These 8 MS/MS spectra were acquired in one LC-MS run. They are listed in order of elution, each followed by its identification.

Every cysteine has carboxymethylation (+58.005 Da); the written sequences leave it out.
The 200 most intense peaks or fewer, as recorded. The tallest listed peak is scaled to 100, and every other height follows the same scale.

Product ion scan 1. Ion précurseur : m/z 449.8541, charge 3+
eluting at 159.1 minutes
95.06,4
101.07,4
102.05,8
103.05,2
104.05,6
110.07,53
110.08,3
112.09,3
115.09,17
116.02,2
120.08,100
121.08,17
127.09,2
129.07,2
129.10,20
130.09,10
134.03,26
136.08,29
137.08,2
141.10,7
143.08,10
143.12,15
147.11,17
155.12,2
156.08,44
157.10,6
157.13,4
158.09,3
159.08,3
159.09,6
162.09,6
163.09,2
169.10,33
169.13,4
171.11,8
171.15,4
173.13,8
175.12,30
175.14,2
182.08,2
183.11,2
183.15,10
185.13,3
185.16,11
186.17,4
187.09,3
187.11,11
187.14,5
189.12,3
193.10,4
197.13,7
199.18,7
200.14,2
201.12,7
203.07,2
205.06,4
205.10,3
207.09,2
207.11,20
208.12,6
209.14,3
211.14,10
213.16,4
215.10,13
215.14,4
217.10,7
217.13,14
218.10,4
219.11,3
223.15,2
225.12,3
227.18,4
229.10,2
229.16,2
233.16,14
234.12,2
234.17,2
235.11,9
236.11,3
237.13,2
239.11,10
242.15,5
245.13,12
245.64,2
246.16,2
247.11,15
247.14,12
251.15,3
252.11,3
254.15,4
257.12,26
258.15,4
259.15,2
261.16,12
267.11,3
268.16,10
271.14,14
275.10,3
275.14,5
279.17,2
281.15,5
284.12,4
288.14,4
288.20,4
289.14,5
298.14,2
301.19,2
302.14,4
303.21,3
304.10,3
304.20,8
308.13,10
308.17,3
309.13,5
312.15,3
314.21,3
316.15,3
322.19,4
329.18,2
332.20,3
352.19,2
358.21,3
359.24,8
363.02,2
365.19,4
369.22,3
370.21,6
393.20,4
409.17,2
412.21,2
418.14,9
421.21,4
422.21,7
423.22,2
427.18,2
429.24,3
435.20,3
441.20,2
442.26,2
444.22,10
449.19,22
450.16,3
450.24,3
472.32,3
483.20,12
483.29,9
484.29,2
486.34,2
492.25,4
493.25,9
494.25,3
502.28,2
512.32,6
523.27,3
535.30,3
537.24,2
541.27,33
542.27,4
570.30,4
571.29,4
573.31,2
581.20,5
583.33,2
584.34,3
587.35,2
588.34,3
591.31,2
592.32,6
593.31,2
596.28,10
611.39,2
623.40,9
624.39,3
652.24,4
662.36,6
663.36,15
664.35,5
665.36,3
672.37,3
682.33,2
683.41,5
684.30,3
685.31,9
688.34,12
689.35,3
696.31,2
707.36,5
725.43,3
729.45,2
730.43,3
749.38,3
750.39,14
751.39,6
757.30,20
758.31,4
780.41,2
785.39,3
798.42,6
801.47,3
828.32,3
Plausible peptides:
1) GLHNLCAYCTH - 0.95
Mods: only the fixed ones
Chemical formula: C56H82N16O19S2
Error: +1.6 ppm
Intensity explained: 16%
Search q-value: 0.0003
Precursor neutral mass: 1346.540 Da
Matched peaks:
* 110.07 = immonium H
* 129.07 = y2 2+
* 136.08 = immonium Y
* 137.08 = immonium Y 13C
* 143.12 = a2
* 156.08 = y1
* 171.11 = b2
* 239.11 = y2-H2O
* 257.12 = y2
* 308.17 = b3
* 418.14 = y3
* 422.21 = b4
* 423.22 = b4 13C
* 535.30 = b5
* 581.20 = y4
* 652.24 = y5
* 696.31 = b6

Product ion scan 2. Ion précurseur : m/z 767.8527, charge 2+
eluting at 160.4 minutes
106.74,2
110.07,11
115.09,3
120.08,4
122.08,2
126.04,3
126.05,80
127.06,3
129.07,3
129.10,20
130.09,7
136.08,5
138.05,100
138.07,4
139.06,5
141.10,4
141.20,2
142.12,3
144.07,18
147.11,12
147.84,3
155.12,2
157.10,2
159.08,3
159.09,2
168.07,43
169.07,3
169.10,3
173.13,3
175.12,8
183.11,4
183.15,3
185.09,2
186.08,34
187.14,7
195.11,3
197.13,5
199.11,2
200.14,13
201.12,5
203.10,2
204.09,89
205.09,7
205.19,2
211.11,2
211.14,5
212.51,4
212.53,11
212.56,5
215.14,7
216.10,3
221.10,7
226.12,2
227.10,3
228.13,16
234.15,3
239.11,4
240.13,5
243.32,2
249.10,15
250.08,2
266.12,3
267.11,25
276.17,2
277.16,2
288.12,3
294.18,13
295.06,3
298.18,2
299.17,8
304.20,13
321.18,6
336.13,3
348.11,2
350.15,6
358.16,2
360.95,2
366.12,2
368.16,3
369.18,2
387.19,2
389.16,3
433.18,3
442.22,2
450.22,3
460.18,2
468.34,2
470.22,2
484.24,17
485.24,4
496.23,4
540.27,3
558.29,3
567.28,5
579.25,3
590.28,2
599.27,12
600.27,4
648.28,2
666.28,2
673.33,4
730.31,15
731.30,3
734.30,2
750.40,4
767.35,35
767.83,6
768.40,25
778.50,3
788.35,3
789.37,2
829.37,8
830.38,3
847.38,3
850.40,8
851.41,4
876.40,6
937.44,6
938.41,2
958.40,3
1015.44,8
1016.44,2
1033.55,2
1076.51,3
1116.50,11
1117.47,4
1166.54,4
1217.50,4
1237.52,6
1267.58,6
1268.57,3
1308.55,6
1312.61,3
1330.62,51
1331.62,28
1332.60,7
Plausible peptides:
1) EHTTQSPWASDFK isolated at M+1 - 0.90
Mods: none
Chemical formula: C68H96N18O23
Intensity explained: 18%
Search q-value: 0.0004
Precursor neutral mass: 1533.691 Da (M+1 peak)
Matched peaks:
* 110.07 = immonium H
* 120.08 = immonium F
* 129.10 = y1-H2O
* 130.09 = y1-NH3
* 147.11 = y1
* 159.09 = immonium W
* 239.11 = a2
* 249.10 = b2-H2O
* 267.11 = b2
* 276.17 = y2-H2O
* 277.16 = y2-NH3
* 294.18 = y2
* 350.15 = b3-H2O
* 368.16 = b3
* 496.23 = y4
* 567.28 = y5
* 579.25 = b5-H2O
* 666.28 = b6-H2O
* 767.35 = precursor 2+
* 850.40 = y7
* 851.41 = y7 13C
* 937.44 = y8
* 1166.54 = y10
* 1267.58 = y11

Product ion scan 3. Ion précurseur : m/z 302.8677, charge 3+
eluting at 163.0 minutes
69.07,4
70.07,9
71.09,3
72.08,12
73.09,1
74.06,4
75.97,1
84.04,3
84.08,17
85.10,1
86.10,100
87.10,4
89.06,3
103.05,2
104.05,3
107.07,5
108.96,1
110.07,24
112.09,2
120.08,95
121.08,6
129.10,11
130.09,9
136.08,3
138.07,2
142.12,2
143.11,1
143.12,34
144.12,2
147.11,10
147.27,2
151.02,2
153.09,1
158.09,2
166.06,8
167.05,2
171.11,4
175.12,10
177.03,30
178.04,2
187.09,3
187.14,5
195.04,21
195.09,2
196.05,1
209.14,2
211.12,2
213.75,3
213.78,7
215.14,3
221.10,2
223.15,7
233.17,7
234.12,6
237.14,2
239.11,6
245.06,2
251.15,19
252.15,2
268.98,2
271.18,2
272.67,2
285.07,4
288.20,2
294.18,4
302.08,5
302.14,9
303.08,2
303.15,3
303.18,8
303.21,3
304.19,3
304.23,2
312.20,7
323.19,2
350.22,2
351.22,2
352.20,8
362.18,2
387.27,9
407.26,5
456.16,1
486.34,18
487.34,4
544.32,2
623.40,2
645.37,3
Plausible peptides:
1) GLLHVVIR - 0.95
Mods: none
Chemical formula: C42H75N13O9
Error: +0.2 ppm
Intensity explained: 37%
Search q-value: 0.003
Precursor neutral mass: 905.581 Da
Matched peaks:
* 72.08 = immonium V
* 73.09 = immonium V 13C
* 86.10 = immonium L/I
* 87.10 = immonium L/I 13C
* 110.07 = immonium H
* 112.09 = immonium R-NH3
* 143.12 = a2
* 144.12 = a2 13C
* 158.09 = y1-NH3
* 171.11 = b2
* 175.12 = y1
* 271.18 = y2-NH3
* 288.20 = y2
* 312.20 = y5 2+
* 350.22 = int. LHV
* 387.27 = y3
* 486.34 = y4
* 487.34 = y4 13C
* 623.40 = y5

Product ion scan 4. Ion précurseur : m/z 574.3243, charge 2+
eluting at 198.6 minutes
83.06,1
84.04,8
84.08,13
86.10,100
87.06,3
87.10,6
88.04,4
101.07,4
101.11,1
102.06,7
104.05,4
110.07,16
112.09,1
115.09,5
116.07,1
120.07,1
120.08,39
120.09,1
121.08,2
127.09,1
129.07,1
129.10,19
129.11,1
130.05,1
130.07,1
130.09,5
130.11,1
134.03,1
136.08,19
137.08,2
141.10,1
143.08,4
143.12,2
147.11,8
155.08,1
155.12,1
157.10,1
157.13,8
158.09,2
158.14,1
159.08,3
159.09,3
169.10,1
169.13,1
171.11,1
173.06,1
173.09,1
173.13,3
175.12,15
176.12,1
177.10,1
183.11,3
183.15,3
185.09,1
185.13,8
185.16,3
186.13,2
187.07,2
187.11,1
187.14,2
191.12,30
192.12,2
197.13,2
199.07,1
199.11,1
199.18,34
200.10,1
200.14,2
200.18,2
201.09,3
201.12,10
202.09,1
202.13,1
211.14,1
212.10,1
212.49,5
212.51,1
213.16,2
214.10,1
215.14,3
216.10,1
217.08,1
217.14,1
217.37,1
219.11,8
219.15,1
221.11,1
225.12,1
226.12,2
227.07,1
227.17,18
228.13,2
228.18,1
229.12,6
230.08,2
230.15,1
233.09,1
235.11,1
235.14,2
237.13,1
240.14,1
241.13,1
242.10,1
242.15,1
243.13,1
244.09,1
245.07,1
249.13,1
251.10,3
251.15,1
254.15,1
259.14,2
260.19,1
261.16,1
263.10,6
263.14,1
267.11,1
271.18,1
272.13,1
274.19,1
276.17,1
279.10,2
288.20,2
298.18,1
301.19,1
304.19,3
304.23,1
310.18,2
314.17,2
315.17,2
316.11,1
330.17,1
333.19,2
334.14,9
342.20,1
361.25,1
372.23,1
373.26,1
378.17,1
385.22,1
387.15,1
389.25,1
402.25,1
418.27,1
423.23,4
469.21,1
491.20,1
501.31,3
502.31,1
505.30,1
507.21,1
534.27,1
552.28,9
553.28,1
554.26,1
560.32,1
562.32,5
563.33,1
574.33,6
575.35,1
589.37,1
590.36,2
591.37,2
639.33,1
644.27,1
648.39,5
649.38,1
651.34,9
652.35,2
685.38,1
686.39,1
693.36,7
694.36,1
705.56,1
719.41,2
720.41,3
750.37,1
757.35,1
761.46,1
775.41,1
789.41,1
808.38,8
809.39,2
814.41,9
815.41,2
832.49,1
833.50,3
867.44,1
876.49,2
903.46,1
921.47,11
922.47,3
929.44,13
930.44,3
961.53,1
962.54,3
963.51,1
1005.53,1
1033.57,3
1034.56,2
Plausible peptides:
1) LLLDMGSGTIK - 0.90
Mods: none
Chemical formula: C50H90N12O16S
Error: +1.9 ppm
Intensity explained: 36%
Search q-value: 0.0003
Precursor neutral mass: 1146.634 Da
Matched peaks:
* 84.08 = immonium K-NH3
* 86.10 = immonium L/I
* 87.10 = immonium L/I 13C
* 88.04 = immonium D
* 101.11 = immonium K
* 104.05 = immonium M
* 129.10 = y1-H2O
* 130.09 = y1-NH3
* 147.11 = y1
* 199.18 = a2
* 200.18 = a2 13C
* 227.17 = b2
* 228.18 = b2 13C
* 260.19 = y2
* 342.20 = int. LLD
* 361.25 = y3
* 418.27 = y4
* 505.30 = y5
* 562.32 = y6
* 693.36 = y7
* 694.36 = y7 13C
* 808.38 = y8
* 809.39 = y8 13C
* 903.46 = y9-H2O
* 921.47 = y9
* 922.47 = y9 13C
* 1034.56 = y10

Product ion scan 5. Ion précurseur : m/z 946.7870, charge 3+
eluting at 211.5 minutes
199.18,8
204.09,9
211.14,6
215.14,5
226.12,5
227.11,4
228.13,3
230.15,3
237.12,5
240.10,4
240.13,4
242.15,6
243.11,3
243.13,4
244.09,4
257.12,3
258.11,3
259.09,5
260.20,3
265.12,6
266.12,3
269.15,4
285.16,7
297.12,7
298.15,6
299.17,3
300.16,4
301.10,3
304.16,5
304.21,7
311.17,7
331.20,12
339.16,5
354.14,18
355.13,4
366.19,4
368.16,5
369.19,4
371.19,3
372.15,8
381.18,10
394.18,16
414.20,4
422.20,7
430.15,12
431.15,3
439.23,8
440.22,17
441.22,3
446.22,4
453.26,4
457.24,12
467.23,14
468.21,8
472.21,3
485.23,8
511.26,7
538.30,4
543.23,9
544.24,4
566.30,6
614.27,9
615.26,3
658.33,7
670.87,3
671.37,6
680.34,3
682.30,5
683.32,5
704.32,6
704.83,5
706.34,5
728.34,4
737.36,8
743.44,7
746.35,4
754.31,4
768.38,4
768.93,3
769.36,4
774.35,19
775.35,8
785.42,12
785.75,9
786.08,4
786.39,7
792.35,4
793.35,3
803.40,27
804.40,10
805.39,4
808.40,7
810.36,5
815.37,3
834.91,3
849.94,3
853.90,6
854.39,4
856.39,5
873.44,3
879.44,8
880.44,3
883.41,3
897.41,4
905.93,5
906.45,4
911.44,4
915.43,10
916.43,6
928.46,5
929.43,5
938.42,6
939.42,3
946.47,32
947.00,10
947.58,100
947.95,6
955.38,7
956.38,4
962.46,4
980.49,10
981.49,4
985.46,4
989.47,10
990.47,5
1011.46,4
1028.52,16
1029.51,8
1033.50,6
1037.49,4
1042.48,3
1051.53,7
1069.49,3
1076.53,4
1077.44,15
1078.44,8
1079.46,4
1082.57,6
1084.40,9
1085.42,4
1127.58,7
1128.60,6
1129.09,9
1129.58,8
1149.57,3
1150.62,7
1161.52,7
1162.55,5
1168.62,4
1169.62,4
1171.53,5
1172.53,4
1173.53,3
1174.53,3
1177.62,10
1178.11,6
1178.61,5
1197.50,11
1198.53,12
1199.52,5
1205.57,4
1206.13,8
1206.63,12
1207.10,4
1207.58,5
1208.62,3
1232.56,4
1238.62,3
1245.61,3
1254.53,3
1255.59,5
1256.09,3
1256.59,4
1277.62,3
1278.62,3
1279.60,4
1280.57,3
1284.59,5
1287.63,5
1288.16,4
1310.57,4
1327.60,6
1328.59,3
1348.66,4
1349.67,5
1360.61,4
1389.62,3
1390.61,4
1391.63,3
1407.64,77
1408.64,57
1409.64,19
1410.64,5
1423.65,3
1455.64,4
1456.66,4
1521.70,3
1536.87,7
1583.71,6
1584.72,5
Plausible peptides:
1) GHAGAPGPEPPTEEQQQVLEQFAAAAAH - 0.99
Mods: none
Chemical formula: C123H184N36O42
Error: +0.8 ppm
Intensity explained: 18%
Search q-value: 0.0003
Precursor neutral mass: 2837.339 Da
Matched peaks:
* 226.12 = int. GAP
* 227.11 = y2
* 266.12 = int. HAG
* 285.16 = int. AAAA
* 298.15 = y3
* 366.19 = a5
* 369.19 = y4
* 381.18 = int. PGPE
* 394.18 = b5
* 440.22 = y5
* 441.22 = y5 13C
* 511.26 = y6
* 658.33 = y7
* 682.30 = int. PPTEEQ
* 769.36 = y8-NH3
* 774.35 = b9
* 775.35 = b9 13C
* 786.39 = y8
* 792.35 = b16 2+
* 856.39 = b17 2+
* 897.41 = y9-H2O
* 905.93 = b18 2+
* 915.43 = y9
* 916.43 = y9 13C
* 962.46 = b19 2+
* 1028.52 = y10
* 1029.51 = y10 13C
* 1069.49 = b12
* 1127.58 = y11
* 1198.53 = b13
* 1238.62 = y12-NH3
* 1278.62 = y25-NH3 2+
* 1327.60 = b14
* 1328.59 = b14 13C
* 1455.64 = b15
* 1583.71 = b16
* 1584.72 = b16 13C

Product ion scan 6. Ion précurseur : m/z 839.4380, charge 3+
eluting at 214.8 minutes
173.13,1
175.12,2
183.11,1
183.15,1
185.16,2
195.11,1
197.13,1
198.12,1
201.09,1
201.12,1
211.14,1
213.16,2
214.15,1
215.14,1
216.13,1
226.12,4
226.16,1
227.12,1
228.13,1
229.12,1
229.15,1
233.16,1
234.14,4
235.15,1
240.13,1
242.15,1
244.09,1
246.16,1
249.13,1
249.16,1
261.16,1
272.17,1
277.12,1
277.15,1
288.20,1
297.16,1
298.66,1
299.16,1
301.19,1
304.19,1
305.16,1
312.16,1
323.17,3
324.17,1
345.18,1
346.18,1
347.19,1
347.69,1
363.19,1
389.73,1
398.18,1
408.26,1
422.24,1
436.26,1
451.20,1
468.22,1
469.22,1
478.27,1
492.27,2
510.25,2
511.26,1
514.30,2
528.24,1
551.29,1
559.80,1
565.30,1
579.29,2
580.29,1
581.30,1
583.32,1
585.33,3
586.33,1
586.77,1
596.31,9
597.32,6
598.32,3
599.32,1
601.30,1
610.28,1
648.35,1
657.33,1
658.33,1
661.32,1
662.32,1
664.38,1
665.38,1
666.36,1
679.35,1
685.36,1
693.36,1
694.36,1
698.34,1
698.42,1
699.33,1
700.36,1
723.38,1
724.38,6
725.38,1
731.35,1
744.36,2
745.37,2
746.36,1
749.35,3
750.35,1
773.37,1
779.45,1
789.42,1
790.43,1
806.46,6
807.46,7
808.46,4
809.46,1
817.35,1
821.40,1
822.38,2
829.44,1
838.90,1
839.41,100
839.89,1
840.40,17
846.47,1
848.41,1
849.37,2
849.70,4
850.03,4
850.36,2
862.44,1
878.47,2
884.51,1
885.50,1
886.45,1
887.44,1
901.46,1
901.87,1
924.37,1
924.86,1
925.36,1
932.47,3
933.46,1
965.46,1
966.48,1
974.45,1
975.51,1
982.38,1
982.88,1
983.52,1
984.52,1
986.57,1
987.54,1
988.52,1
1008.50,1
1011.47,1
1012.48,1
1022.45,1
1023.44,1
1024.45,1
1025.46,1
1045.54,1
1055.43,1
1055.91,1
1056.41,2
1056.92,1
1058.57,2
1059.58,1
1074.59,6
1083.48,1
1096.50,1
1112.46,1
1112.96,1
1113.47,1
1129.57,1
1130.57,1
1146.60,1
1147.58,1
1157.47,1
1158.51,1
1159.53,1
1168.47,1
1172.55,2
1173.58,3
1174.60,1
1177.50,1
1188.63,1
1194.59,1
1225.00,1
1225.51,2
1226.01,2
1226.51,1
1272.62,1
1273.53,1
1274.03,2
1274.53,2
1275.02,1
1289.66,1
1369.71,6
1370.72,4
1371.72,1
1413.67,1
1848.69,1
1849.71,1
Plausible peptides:
1) KIETFLNHYPVDSSWIAPELR isolated at M+1 - 0.99
Mods: none
Chemical formula: C117H175N29O33
Intensity explained: 9%
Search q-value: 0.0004
Precursor neutral mass: 2515.292 Da (M+1 peak)
Matched peaks:
* 175.12 = y1
* 288.20 = y2
* 492.27 = b8 2+
* 514.30 = y4
* 585.33 = y5
* 586.33 = y5 13C
* 685.36 = y12 2+
* 698.42 = y6
* 829.44 = b7-NH3
* 846.47 = b7
* 1058.57 = y9
* 1059.58 = y9 13C
* 1129.57 = b9-NH3
* 1130.57 = b9-NH3 13C
* 1146.60 = b9
* 1173.58 = y10
* 1369.71 = y12
* 1370.72 = y12 13C
* 1371.72 = y12 13C2

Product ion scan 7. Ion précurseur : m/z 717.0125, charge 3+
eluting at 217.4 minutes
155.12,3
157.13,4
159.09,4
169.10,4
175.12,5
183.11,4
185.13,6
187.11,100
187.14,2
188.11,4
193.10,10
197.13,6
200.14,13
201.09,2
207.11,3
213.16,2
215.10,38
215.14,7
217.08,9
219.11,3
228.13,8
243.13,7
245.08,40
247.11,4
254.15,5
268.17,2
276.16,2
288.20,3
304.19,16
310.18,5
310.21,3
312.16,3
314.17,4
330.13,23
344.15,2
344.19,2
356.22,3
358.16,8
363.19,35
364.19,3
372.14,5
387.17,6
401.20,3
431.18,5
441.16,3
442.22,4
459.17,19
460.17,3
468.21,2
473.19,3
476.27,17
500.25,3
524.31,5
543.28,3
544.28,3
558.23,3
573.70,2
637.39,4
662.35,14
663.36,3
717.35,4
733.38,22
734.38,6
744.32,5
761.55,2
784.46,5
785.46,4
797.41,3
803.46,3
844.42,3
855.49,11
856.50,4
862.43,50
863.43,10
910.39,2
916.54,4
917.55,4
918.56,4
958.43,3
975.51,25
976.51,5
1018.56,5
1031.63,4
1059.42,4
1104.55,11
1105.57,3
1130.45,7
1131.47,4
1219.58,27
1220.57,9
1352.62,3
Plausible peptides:
1) GYGLCHGAAGNAYAFLTLYK isolated at M+1 - 0.90
Mods: only the fixed ones
Chemical formula: C99H142N24O28S
Intensity explained: 9%
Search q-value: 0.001
Precursor neutral mass: 2148.016 Da (M+1 peak)
Matched peaks:
* 193.10 = a2
* 310.18 = y2
* 473.19 = b10 2+
* 524.31 = y4
* 637.39 = y5
* 784.46 = y6
* 785.46 = y6 13C
* 855.49 = y7
* 856.50 = y7 13C
* 1018.56 = y8
* 1059.42 = b11
* 1130.45 = b12

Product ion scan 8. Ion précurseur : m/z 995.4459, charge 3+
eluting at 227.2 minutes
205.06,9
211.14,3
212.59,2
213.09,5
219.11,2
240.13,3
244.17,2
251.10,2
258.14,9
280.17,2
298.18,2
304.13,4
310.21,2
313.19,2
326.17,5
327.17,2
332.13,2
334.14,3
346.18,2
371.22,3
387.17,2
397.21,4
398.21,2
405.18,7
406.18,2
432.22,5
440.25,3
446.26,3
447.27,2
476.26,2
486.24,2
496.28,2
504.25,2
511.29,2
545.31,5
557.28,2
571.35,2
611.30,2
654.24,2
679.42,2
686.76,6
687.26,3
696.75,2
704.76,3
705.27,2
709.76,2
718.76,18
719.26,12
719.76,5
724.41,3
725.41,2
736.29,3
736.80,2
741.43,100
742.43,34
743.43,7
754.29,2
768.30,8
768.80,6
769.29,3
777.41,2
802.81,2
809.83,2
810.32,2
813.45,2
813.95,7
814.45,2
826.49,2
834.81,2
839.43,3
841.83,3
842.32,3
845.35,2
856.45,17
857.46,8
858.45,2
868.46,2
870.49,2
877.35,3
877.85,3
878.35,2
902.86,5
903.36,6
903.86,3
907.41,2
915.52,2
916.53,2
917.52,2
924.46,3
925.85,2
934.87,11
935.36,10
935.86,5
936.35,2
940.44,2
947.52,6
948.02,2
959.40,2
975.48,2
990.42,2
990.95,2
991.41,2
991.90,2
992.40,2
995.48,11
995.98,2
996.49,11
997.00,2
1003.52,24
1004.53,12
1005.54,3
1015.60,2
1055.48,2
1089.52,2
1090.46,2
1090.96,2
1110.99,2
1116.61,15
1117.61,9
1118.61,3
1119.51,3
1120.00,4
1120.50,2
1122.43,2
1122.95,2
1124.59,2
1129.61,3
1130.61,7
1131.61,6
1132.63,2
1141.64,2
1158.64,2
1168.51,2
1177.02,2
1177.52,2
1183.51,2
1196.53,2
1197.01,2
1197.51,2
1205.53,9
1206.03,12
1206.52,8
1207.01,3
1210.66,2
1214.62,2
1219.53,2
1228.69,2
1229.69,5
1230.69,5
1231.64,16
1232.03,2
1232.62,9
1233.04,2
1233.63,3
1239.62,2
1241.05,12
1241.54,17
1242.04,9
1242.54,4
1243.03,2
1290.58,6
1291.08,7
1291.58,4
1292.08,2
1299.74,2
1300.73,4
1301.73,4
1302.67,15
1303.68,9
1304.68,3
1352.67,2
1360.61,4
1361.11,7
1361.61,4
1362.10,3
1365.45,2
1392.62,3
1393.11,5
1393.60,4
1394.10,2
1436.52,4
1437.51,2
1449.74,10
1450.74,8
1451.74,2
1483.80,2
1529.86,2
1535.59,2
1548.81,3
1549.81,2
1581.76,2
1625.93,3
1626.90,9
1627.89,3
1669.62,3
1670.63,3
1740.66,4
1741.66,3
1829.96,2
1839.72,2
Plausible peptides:
1) TVGM[Oxidation]VAGDEETYEVFADLFDPVIQER, carrying a calcium ion in place of two protons (+37.947 Da) at an undetermined site - 0.90
Precursor neutral mass: 2983.316 Da
Matched peaks:
* 205.06 = int. GM[Oxidation]
* 213.09 = int. DP
* 219.11 = int. FA
* 240.13 = b3-H2O
* 258.14 = b3
* 304.13 = int. VGM[Oxidation]
* 310.21 = int. PVI
* 334.14 = int. FAD
* 371.22 = y6 2+
* 387.17 = b4-H2O
* 405.18 = b4
* 406.18 = b4 13C
* 432.22 = y3
* 440.25 = b5-CH4SO
* 486.24 = b5-H2O
* 504.25 = b5
* 511.29 = b6-CH4SO
* 545.31 = y4
* 557.28 = b6-H2O
* 741.43 = y6
* 742.43 = y6 13C
* 743.43 = y6 13C2
* 839.43 = y14 2+
* 856.45 = y7
* 857.46 = y7 13C
* 1003.52 = y8
* 1004.53 = y8 13C
* 1005.54 = y8 13C2
* 1110.99 = y18-NH3 2+
* 1116.61 = y9
* 1117.61 = y9 13C
* 1118.61 = y9 13C2
* 1119.51 = y18 2+
* 1120.00 = y18 2+ 13C
* 1120.50 = y18 2+ 13C2
* 1177.02 = y19 2+
* 1177.52 = y19 2+ 13C
* 1197.01 = y20-NH3 2+
* 1197.51 = y20-NH3 2+ 13C
* 1205.53 = y20 2+
* 1206.03 = y20 2+ 13C
* 1206.52 = y20 2+ 13C2
* 1207.01 = y20 2+ 13C3
* 1231.64 = y10
* 1232.03 = y21-H2O 2+
* 1241.05 = y21 2+
* 1241.54 = y21 2+ 13C
* 1242.04 = y21 2+ 13C2
* 1242.54 = y21 2+ 13C3
* 1290.58 = y22 2+
* 1291.08 = y22 2+ 13C
* 1291.58 = y22 2+ 13C2
* 1292.08 = y22 2+ 13C3
* 1302.67 = y11
* 1303.68 = y11 13C
* 1304.68 = y11 13C2
* 1360.61 = y24-CH4SO 2+
* 1361.11 = y24-CH4SO 2+ 13C
* 1361.61 = y24-CH4SO 2+ 13C2
* 1392.62 = y24 2+
* 1393.11 = y24 2+ 13C
* 1436.52 = b13
* 1449.74 = y12
* 1450.74 = y12 13C
* 1451.74 = y12 13C2
* 1535.59 = b14
* 1548.81 = y13
* 1549.81 = y13 13C

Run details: Organisms in this study: Callithrix jacchus and Mus musculus. Recorded for this sample: health: normal; time: adult; extract: postsynaptic density fraction. Digestion protease: trypsin. Mass spectrometer Q Exactive HF-X, fragmentation HCD.